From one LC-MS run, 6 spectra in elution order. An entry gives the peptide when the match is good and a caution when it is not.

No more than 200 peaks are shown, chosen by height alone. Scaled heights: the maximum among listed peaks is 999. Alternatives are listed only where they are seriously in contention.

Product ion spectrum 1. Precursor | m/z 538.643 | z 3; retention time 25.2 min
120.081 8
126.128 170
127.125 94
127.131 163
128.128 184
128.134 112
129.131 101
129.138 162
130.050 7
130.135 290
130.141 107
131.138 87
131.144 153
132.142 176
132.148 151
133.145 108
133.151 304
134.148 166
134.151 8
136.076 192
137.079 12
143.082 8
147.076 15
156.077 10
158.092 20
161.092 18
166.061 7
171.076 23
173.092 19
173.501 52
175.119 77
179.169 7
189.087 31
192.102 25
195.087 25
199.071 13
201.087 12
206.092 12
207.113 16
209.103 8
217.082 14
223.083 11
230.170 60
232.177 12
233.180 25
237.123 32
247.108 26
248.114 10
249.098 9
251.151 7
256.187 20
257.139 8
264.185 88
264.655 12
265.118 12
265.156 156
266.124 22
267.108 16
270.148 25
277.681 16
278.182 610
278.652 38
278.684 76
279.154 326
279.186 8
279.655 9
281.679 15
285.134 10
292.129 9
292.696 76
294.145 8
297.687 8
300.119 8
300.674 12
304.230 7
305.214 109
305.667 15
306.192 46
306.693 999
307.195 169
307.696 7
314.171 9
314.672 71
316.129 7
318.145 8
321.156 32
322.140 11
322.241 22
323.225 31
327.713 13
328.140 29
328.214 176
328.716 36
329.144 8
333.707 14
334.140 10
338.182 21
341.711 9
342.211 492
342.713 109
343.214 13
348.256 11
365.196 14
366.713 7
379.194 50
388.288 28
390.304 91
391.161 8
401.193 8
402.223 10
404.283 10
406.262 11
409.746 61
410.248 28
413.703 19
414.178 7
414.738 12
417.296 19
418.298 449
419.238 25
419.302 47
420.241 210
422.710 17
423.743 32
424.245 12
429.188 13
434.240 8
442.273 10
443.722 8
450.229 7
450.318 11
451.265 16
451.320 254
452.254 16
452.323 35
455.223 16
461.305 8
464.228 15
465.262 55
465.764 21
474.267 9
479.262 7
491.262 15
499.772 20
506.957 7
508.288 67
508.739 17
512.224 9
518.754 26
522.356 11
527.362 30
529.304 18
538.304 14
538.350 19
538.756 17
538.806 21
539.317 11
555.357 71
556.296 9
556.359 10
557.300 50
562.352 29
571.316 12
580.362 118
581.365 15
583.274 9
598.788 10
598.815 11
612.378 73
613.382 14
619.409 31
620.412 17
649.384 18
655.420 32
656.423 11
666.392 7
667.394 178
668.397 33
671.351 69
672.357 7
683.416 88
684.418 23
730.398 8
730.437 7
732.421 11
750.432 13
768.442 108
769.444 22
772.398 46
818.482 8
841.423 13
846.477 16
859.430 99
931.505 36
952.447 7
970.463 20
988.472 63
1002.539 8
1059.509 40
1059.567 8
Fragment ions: y1 at 451.320; y2 at 580.362; y3 at 667.394; y4 at 768.442; y5 at 931.505; y6 at 1002.539; y7 at 1059.567; y8(2+) at 598.815; b1 at 418.298; b2 at 555.357; b2(2+) at 278.182; b3 at 612.378; b3(2+) at 306.693; b4 at 683.416; b4(2+) at 342.211; b5 at 846.477; b5(2+) at 423.743; b6(2+) at 474.267; y2-18 at 562.352; y2-18(2+) at 281.679; y3-18 at 649.384; y4-18 at 750.432; b3-18(2+) at 297.687; b5-18(2+) at 414.738; b6-18(2+) at 465.262; a1 at 390.304; a2 at 527.362; a4 at 655.420; a5 at 818.482; internal TS-28 at 161.092; internal TS-18 at 171.076; internal TS at 189.087; internal HG at 195.087; internal SE-18 at 199.071; internal SE at 217.082; internal YT-28 at 237.123; internal YT-18 at 247.108; internal YT at 265.118; internal HGA at 266.124; internal GAY at 292.129; internal HGAY at 429.188; imm. Y at 136.076; whole tag at 305.214; reporter ion at 126.128; reporter ion at 127.125; reporter ion at 127.131; reporter ion at 128.128; reporter ion at 128.134; reporter ion at 129.131; reporter ion at 129.138; reporter ion at 130.135; reporter ion at 130.141; reporter ion at 131.138; reporter ion at 131.144; reporter ion at 132.142; reporter ion at 132.148; reporter ion at 133.145; reporter ion at 133.151; reporter ion at 134.148; reporter ion at 134.151; imm. Y M+1 at 137.079; internal YT-18 M+1 at 248.114; b2(2+) M+1 at 278.684; b2(2+) M+2 at 279.186; b3(2+) M+1 at 307.195; b3(2+) M+2 at 307.696; b4(2+) M+1 at 342.713; b4(2+) M+2 at 343.214; b1 M+1 at 419.302; b5(2+) M+1 at 424.245; y1 M+1 at 452.323; b6-18(2+) M+1 at 465.764; b2 M+1 at 556.359; y2 M+1 at 581.365; b3 M+1 at 613.382; a4 M+1 at 656.423; y3 M+1 at 668.397; b4 M+1 at 684.418; y4 M+1 at 769.444
Assignment: [TMTpro]-IHGAYTSEK[TMTpro] (99%)
Formula: C60[13C]14H118N14[15N]4O21
Share of listed intensity explained: 70%
Bond coverage: 8 of 8
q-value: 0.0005
Protein match: Guanine nucleotide-binding protein-like 1 (Gnl1, Q6MG06)
Neutral mass: 1612.907 Da
Order not shown by the fragments: none

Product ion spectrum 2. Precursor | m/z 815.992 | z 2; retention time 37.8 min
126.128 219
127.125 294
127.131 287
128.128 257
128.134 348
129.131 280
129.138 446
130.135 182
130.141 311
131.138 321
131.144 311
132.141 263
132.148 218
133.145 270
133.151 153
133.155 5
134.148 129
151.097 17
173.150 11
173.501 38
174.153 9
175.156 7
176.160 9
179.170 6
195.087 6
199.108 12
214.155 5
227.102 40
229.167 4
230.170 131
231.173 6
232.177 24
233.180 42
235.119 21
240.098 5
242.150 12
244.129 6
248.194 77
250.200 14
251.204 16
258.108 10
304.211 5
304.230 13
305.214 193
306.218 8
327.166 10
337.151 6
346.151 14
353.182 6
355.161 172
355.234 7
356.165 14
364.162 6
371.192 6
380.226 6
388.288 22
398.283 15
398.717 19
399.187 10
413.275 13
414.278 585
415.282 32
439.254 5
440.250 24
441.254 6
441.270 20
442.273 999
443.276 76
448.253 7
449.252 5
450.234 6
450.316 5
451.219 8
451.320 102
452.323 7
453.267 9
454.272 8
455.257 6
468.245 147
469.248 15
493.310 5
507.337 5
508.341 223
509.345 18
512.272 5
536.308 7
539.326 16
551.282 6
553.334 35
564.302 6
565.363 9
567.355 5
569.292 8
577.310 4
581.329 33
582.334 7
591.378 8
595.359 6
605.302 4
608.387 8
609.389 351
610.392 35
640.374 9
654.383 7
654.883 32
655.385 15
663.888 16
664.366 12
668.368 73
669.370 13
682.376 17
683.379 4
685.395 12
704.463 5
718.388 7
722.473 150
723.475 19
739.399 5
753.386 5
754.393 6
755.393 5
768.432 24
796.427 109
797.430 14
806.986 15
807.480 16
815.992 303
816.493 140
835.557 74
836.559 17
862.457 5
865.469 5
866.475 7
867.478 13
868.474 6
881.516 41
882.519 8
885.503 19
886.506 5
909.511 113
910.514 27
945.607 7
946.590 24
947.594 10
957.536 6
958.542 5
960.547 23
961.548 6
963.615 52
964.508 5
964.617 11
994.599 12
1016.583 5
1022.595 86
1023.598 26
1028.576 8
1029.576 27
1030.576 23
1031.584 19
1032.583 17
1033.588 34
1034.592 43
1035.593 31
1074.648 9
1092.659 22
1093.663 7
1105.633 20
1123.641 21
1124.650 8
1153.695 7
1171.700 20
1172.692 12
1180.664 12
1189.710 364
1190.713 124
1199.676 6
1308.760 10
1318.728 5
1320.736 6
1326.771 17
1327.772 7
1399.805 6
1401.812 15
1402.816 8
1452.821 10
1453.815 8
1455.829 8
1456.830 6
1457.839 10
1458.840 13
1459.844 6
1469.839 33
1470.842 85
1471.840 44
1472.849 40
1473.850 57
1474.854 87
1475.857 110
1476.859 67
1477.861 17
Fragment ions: y1 at 451.320; y3 at 609.389; y4 at 722.473; y5 at 835.557; y7 at 1092.659; y8 at 1189.710; y8(2+) at 595.359; b1 at 442.273; b2 at 539.326; b4 at 796.427; b4(2+) at 398.717; b5 at 909.511; b5(2+) at 455.257; b6 at 1022.595; b8 at 1180.664; y3-18 at 591.378; y4-18 at 704.463; y6-18 at 946.590; y7-18 at 1074.648; y8-18 at 1171.700; a1 at 414.278; a4 at 768.432; a5 at 881.516; a6 at 994.599; precursor-18(2+) at 806.986; precursor(2+) at 815.992; internal QE-18 at 240.098; internal QE at 258.108; internal PQE-18 at 337.151; internal QEL-18 at 353.182; internal PQE at 355.161; internal QEL at 371.192; internal PQEL at 468.245; internal PQELL at 581.329; whole tag at 305.214; reporter ion at 126.128; reporter ion at 127.125; reporter ion at 127.131; reporter ion at 128.128; reporter ion at 128.134; reporter ion at 129.131; reporter ion at 129.138; reporter ion at 130.135; reporter ion at 130.141; reporter ion at 131.138; reporter ion at 131.144; reporter ion at 132.141; reporter ion at 132.148; reporter ion at 133.145; reporter ion at 133.151; reporter ion at 133.155; reporter ion at 134.148; whole tag M+1 at 306.218; internal PQE M+1 at 356.165; a1 M+1 at 415.282; b1 M+1 at 443.276; y1 M+1 at 452.323; internal PQEL M+1 at 469.248; internal PQELL M+1 at 582.334; y3 M+1 at 610.392; y4 M+1 at 723.475; b4 M+1 at 797.430; precursor-18(2+) M+1 at 807.480; precursor(2+) M+1 at 816.493; y5 M+1 at 836.559; a5 M+1 at 882.519; b5 M+1 at 910.514; y6-18 M+1 at 947.594; b6 M+1 at 1023.598; y7 M+1 at 1093.663; y8 M+1 at 1190.713
Assignment: [TMTpro]-HPQELLASK[TMTpro] (75%); or [TMTpro]-HPEQLLASK[TMTpro] (25%)
Neutral mass: 1629.969 Da

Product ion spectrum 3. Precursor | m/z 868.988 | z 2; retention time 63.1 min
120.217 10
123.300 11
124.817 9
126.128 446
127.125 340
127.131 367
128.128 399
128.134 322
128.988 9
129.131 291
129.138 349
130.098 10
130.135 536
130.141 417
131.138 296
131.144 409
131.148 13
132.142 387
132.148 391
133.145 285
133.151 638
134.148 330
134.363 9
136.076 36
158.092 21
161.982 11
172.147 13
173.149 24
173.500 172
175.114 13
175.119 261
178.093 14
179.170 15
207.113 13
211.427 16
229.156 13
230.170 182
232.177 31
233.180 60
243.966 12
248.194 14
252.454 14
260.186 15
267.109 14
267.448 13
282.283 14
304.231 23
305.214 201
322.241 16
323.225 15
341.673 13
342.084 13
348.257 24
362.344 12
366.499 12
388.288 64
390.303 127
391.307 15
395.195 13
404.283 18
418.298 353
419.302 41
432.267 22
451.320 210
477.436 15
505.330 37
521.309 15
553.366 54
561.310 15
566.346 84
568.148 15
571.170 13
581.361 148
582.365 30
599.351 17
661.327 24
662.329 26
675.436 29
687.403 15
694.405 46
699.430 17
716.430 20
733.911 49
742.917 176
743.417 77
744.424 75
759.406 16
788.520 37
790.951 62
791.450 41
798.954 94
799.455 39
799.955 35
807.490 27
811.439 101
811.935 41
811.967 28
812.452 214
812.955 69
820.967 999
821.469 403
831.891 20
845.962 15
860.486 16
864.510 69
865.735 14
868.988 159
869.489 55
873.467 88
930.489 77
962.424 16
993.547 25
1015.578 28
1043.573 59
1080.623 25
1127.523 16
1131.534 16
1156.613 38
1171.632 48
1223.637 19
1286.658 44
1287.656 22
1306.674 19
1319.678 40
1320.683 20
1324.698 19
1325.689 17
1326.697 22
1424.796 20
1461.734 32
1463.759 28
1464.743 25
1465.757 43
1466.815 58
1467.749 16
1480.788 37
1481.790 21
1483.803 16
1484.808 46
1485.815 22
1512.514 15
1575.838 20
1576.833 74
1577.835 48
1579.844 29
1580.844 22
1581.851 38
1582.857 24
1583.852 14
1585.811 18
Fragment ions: y1 at 451.320; y2 at 566.346; y3 at 694.405; y4 at 807.490; y5 at 864.510; y6 at 993.547; y7 at 1156.613; y8 at 1319.678; b1 at 418.298; b2 at 581.361; b4 at 873.467; b5 at 930.489; b6 at 1043.573; b7 at 1171.632; b8 at 1286.658; a1 at 390.303; a2 at 553.366; a3 at 716.430; a6 at 1015.578; precursor(2+) at 868.988; imm. Y at 136.076; whole tag at 305.214; reporter ion at 126.128; reporter ion at 127.125; reporter ion at 127.131; reporter ion at 128.128; reporter ion at 128.134; reporter ion at 129.131; reporter ion at 129.138; reporter ion at 130.135; reporter ion at 130.141; reporter ion at 131.138; reporter ion at 131.144; reporter ion at 131.148; reporter ion at 132.142; reporter ion at 132.148; reporter ion at 133.145; reporter ion at 133.151; reporter ion at 134.148; a1 M+1 at 391.307; b1 M+1 at 419.302; b2 M+1 at 582.365; precursor(2+) M+1 at 869.489; b8 M+1 at 1287.656; y8 M+1 at 1320.683
Assignment: [TMTpro]-LYYEGLQDK[TMTpro] (99%)
Formula: C68[13C]14H127N13[15N]4O23
Share of listed intensity explained: 63%
Bond coverage: 8 of 8
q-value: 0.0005
Protein match: Hepatocyte growth factor-regulated tyrosine kinase substrate (Hgs, Q9JJ50)
Neutral mass: 1735.961 Da
Order not shown by the fragments: none

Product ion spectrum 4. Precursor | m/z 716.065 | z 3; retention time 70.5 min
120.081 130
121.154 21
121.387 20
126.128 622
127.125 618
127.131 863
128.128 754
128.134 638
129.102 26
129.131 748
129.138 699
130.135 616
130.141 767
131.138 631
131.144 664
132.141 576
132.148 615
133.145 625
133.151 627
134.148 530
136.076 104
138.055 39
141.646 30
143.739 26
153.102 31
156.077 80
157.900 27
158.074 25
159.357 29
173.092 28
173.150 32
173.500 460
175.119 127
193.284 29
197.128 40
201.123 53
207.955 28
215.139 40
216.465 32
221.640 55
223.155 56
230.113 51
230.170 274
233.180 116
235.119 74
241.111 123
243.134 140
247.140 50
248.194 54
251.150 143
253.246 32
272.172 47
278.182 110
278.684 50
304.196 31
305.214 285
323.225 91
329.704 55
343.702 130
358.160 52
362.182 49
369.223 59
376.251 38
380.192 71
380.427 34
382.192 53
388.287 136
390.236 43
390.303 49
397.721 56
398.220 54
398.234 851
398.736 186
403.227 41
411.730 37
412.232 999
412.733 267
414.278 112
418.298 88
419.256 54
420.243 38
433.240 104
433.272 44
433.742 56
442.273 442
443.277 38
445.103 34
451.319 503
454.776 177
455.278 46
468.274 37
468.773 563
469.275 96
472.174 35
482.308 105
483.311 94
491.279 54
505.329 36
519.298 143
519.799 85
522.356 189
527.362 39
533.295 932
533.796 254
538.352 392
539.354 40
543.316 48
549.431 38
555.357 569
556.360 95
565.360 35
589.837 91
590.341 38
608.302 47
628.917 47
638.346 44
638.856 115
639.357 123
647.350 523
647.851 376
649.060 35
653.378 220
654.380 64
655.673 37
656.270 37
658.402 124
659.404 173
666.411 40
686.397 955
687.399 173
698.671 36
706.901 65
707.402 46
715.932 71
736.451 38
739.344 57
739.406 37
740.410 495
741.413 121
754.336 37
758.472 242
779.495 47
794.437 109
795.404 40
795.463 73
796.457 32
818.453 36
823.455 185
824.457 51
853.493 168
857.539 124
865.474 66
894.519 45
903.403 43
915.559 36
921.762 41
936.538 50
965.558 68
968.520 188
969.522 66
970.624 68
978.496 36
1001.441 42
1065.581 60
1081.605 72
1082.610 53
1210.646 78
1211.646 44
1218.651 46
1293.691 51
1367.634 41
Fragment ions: y1 at 451.319; y2 at 538.352; y3 at 653.378; y4 at 740.410; y5 at 853.493; y6 at 968.520; y7 at 1081.605; y8 at 1210.646; b1 at 442.273; b1(2+) at 221.640; b2 at 555.357; b2(2+) at 278.182; b3 at 686.397; b3(2+) at 343.702; b4 at 823.455; b4(2+) at 412.232; b5 at 936.538; b5(2+) at 468.773; b6 at 1065.581; b6(2+) at 533.295; b7(2+) at 589.837; b8 at 1293.691; b8(2+) at 647.350; b4-18(2+) at 403.227; b8-18(2+) at 638.346; a1 at 414.278; a2 at 527.362; a3 at 658.402; a4 at 795.463; internal IS at 201.123; internal LE-28 at 215.139; internal HL-28 at 223.155; internal LE at 243.134; internal HL at 251.150; internal ELD at 358.160; internal HLE-18 at 362.182; internal HLE at 380.192; internal LMH at 382.192; whole tag at 305.214; reporter ion at 126.128; reporter ion at 127.125; reporter ion at 127.131; reporter ion at 128.128; reporter ion at 128.134; reporter ion at 129.131; reporter ion at 129.138; reporter ion at 130.135; reporter ion at 130.141; reporter ion at 131.138; reporter ion at 131.144; reporter ion at 132.141; reporter ion at 132.148; reporter ion at 133.145; reporter ion at 133.151; reporter ion at 134.148; b2(2+) M+1 at 278.684; b4(2+) M+1 at 412.733; b1 M+1 at 443.277; b5(2+) M+1 at 469.275; b6(2+) M+1 at 533.796; y2 M+1 at 539.354; b2 M+1 at 556.360; b7(2+) M+1 at 590.341; b8(2+) M+1 at 647.851; y3 M+1 at 654.380; b3 M+1 at 687.399; y4 M+1 at 741.413; b4 M+1 at 824.457; y6 M+1 at 969.522; y7 M+1 at 1082.610; y8 M+1 at 1211.646
Assignment: [TMTpro]-HLMHLELDISDSK[TMTpro] (99%)
Formula: C82[13C]14H158N20[15N]4O28S
Share of listed intensity explained: 74%
Bond coverage: 12 of 12
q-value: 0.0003
Protein match: NADPH--cytochrome P450 reductase (Por, P00388)
Neutral mass: 2145.173 Da
Order not shown by the fragments: none

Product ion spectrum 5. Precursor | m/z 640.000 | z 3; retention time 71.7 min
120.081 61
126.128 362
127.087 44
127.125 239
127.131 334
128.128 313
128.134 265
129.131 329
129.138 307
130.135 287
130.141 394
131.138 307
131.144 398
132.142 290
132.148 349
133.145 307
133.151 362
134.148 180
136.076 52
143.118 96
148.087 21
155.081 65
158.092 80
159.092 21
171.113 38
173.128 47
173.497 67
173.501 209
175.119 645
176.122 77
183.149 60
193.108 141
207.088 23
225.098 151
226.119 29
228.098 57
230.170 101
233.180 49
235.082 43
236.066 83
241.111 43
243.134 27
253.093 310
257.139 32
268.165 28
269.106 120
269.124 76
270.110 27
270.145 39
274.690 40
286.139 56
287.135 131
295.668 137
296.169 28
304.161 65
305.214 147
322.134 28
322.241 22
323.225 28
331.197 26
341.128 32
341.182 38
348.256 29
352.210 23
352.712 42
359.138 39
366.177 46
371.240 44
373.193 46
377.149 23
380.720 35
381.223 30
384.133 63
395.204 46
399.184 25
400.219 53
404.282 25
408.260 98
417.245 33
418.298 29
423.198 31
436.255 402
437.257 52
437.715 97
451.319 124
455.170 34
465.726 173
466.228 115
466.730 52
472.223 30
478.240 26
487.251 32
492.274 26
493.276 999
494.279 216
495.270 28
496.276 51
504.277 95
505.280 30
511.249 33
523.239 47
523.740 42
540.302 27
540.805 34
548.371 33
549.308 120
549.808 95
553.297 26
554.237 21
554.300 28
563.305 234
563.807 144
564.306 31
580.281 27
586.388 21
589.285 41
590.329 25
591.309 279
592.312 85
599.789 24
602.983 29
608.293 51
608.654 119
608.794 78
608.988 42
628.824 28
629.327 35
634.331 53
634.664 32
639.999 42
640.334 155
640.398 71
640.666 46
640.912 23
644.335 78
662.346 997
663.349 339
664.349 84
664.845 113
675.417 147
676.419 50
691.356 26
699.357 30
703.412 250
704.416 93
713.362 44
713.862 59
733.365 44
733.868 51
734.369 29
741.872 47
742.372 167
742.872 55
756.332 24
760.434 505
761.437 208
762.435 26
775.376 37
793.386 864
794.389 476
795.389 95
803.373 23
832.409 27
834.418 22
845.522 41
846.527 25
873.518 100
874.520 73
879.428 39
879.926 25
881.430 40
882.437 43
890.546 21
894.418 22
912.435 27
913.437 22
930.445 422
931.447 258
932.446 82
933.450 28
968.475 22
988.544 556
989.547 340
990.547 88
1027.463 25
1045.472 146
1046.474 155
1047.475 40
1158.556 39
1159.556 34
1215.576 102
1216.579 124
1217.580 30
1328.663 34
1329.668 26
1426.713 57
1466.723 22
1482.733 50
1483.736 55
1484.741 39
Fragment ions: y1 at 175.119; y2 at 304.161; y3 at 417.245; y4 at 504.277; y5 at 591.309; y6 at 662.346; y7 at 793.386; y8 at 930.445; y8(2+) at 465.726; y9 at 1045.472; y9(2+) at 523.239; y10 at 1158.556; y11 at 1215.576; y11(2+) at 608.293; y12 at 1328.663; y13(2+) at 713.362; y14 at 1482.733; y14(2+) at 741.872; b1 at 436.255; b2 at 493.276; b3 at 590.329; b4 at 703.412; b5 at 760.434; b6 at 873.518; b7 at 988.544; b8(2+) at 563.305; b9(2+) at 628.824; y1-17 at 158.092; y2-17 at 287.135; y3-17 at 400.219; y4-17 at 487.251; y6-18 at 644.335; y7-18 at 775.376; y8-18 at 912.435; y9-18 at 1027.463; y14-17(2+) at 733.365; b8-18(2+) at 554.300; b12-18 at 1483.736; b12-18(2+) at 742.372; a1 at 408.260; a4 at 675.417; a6 at 845.522; precursor(3+) at 639.999; internal GP-28 at 127.087; internal LG-28 at 143.118; internal GP at 155.081; internal LG at 171.113; internal DH-28 at 225.098; internal HM-28 at 241.111; internal IE at 243.134; internal DH at 253.093; internal GPL at 268.165; internal HM at 269.106; internal GLD at 286.139; internal LDH at 366.177; internal MASS at 377.149; internal DHM at 384.133; internal GLDH at 423.198; internal DHMA at 455.170; internal PLGLD at 496.276; whole tag at 305.214; reporter ion at 126.128; reporter ion at 127.125; reporter ion at 127.131; reporter ion at 128.128; reporter ion at 128.134; reporter ion at 129.131; reporter ion at 129.138; reporter ion at 130.135; reporter ion at 130.141; reporter ion at 131.138; reporter ion at 131.144; reporter ion at 132.142; reporter ion at 132.148; reporter ion at 133.145; reporter ion at 133.151; reporter ion at 134.148; y1 M+1 at 176.122; internal HM M+1 at 270.110; b1 M+1 at 437.257; y8(2+) M+1 at 466.228; y8(2+) M+2 at 466.730; b2 M+1 at 494.279; y4 M+1 at 505.280; y9(2+) M+1 at 523.740; b8(2+) M+1 at 563.807; b8(2+) M+2 at 564.306; y5 M+1 at 592.312; b9(2+) M+1 at 629.327; y6 M+1 at 663.349; y6 M+2 at 664.349; a4 M+1 at 676.419; b4 M+1 at 704.416; y13(2+) M+1 at 713.862; y14-17(2+) M+1 at 733.868; y14-17(2+) M+2 at 734.369; b12-18(2+) M+1 at 742.872; b5 M+1 at 761.437; b5 M+2 at 762.435; y7 M+1 at 794.389; y7 M+2 at 795.389; a6 M+1 at 846.527; b6 M+1 at 874.520; y8-18 M+1 at 913.437; y8 M+1 at 931.447; y8 M+2 at 932.446; y8 M+3 at 933.450; b7 M+1 at 989.547; b7 M+2 at 990.547; y9 M+1 at 1046.474; y9 M+2 at 1047.475; y10 M+1 at 1159.556; y11 M+1 at 1216.579; y11 M+2 at 1217.580; y12 M+1 at 1329.668; b12-18 M+1 at 1484.741
Assignment: [TMTpro]-MGPLGLDHMASSIER (99%)
Formula: C75[13C]7H137N21[15N]2O25S2
Share of listed intensity explained: 82%
Bond coverage: 14 of 14
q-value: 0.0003
Protein match: Heterogeneous nuclear ribonucleoprotein M (Hnrnpm, Q62826)
Neutral mass: 1916.978 Da
Order not shown by the fragments: none

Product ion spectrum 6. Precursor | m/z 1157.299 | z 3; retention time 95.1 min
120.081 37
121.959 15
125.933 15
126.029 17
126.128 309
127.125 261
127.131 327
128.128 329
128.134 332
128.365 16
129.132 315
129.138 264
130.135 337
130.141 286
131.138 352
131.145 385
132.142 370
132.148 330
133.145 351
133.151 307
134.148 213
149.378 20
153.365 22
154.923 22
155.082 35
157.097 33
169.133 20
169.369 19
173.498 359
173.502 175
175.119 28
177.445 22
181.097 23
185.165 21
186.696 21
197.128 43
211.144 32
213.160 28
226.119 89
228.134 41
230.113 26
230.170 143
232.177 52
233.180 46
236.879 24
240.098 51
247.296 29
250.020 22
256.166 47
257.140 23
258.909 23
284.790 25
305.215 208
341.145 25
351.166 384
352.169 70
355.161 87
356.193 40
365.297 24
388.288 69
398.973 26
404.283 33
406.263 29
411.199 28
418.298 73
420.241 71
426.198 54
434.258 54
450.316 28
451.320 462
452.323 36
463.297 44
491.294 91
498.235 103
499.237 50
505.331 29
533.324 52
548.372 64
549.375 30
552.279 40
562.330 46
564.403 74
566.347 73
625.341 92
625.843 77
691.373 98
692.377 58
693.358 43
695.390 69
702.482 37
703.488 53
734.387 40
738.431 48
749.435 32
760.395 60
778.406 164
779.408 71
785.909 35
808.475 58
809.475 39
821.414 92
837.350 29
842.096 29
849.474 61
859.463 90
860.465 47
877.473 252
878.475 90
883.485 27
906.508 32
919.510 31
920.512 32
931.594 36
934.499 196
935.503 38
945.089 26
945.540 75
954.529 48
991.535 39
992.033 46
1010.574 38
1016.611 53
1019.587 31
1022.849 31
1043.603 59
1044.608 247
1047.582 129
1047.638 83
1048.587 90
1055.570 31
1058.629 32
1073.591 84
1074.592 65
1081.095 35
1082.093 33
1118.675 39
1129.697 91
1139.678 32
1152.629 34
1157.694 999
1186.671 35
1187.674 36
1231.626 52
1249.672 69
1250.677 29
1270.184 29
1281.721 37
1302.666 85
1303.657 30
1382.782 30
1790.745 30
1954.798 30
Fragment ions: y1 at 451.320; y2 at 566.347; y3 at 695.390; y4 at 808.475; y6 at 1073.591; y7 at 1186.671; b1 at 491.294; b2 at 562.330; b3 at 691.373; b4 at 778.406; b5 at 877.473; b8 at 1231.626; b9 at 1302.666; y5-17 at 919.510; b4-18 at 760.395; b5-18 at 859.463; a1 at 463.297; a5 at 849.474; internal APG at 226.119; internal PQE at 355.161; internal PQEA at 426.198; whole tag at 305.215; reporter ion at 126.128; reporter ion at 127.125; reporter ion at 127.131; reporter ion at 128.128; reporter ion at 128.134; reporter ion at 129.132; reporter ion at 129.138; reporter ion at 130.135; reporter ion at 130.141; reporter ion at 131.138; reporter ion at 131.145; reporter ion at 132.142; reporter ion at 132.148; reporter ion at 133.145; reporter ion at 133.151; reporter ion at 134.148; y1 M+1 at 452.323; b3 M+1 at 692.377; b4 M+1 at 779.408; y4 M+1 at 809.475; b5-18 M+1 at 860.465; b5 M+1 at 878.475; y5-17 M+1 at 920.512; y6 M+1 at 1074.592; y7 M+1 at 1187.674
Assignment: [TMTpro]-WAESVPQEAPGLSNTSLIVLHQLEDK[TMTpro] (99%)
Formula: C143[13C]14H251N35[15N]4O48
Share of listed intensity explained: 55%
Bond coverage: 13 of 25
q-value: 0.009
Neutral mass: 3468.875 Da
Order not shown by the fragments: P6-E8, P10-V19, H21-Q22

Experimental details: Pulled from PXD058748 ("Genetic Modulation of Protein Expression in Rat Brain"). organism=Rattus norvegicus. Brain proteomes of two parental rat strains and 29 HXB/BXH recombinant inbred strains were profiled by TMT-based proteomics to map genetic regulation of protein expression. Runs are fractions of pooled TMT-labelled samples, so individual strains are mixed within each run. Peptides were generated by digestion with trypsin. Setup: Orbitrap Fusion, HCD.